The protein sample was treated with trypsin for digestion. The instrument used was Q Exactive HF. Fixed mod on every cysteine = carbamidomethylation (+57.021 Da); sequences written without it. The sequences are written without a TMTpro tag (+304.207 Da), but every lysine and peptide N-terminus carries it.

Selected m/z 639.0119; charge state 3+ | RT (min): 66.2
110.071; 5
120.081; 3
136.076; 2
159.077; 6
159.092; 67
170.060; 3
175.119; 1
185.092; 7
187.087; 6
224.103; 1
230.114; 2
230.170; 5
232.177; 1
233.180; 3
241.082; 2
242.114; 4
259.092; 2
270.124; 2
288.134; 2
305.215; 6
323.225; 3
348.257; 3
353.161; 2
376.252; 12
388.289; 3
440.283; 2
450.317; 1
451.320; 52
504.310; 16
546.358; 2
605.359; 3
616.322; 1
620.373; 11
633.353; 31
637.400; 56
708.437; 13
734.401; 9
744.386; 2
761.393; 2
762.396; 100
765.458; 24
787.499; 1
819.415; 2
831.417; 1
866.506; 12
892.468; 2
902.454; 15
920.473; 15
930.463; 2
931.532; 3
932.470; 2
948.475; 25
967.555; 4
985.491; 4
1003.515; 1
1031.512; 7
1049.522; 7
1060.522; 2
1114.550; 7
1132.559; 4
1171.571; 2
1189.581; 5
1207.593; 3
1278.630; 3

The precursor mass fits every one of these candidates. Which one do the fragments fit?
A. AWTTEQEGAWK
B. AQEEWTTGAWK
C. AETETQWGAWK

B. Per candidate, the matched b and y ions number 7 for A, 14 for B and 7 for C.

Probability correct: 0.99
Fragment matches: int(TG) = 159.077, imm. W = 159.092, int(TGA) = 230.114, int(EE-H2O) = 241.082, int(EE) = 259.092, int(WT-H2O) = 270.124, int(WT) = 288.134, whole tag = 305.215, a1 = 348.257, b1 = 376.252, y1 = 451.320, b2 = 504.310, a3 = 605.359, b3-NH3 = 616.322, y2-NH3 = 620.373, b3 = 633.353, y2 = 637.400, y3 = 708.437, a4 = 734.401, b4-H2O = 744.386, y10-H2O++ = 761.393, b4 = 762.396, y4 = 765.458, y5 = 866.506, b5-H2O = 930.463, b5 = 948.475, y6 = 967.555, b6-H2O = 1031.512, b6 = 1049.522, b7-H2O = 1132.559, b8-H2O = 1189.581, b8 = 1207.593, b9 = 1278.630